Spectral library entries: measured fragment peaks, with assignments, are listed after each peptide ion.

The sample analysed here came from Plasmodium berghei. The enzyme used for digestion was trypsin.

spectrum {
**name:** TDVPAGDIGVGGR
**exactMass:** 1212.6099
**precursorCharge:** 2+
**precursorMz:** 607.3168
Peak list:
    256.167 (5)
    290.169 (4)
    305.150 (6)
    316.158 (4) "b3"
    339.164 (5)
    341.149 (4) "internal-PAGD"
    388.239 (3) "y4"
    407.102 (5)
    420.081 (6)
    426.096 (4)
    426.241 (3)
    436.909 (3)
    442.661 (4)
    445.259 (11) "y5"
    454.218 (4)
    454.772 (5)
    455.232 (3)
    469.443 (5)
    487.040 (3)
    492.139 (5)
    535.705 (4)
    538.653 (3)
    547.488 (3)
    549.166 (4)
    555.638 (5)
    558.341 (13) "y6"
    560.354 (3)
    561.166 (5)
    563.128 (6)
    587.032 (2)
    591.358 (2)
    611.321 (3)
    617.130 (5)
    645.341 (5)
    648.202 (3)
    667.857 (6)
    673.366 (7) "y7"
    673.887 (3)
    674.363 (7)
    682.383 (3)
    721.092 (4)
    730.390 (18) "y8"
    730.961 (3)
    731.791 (3)
    733.404 (5)
    742.377 (3)
    743.942 (4)
    744.411 (4)
    769.430 (3)
    772.306 (4)
    784.384 (3) "y9-17"
    801.351 (3)
    801.417 (18) "y9"
    801.434 (14)
    801.958 (5)
    838.318 (3)
    898.477 (100) "y10"
    898.487 (28)
    900.496 (15)
    929.997 (6)
    936.455 (3)
    937.422 (3)
    997.565 (4) "y11"
    1063.242 (4)
}
Reliability: 0.99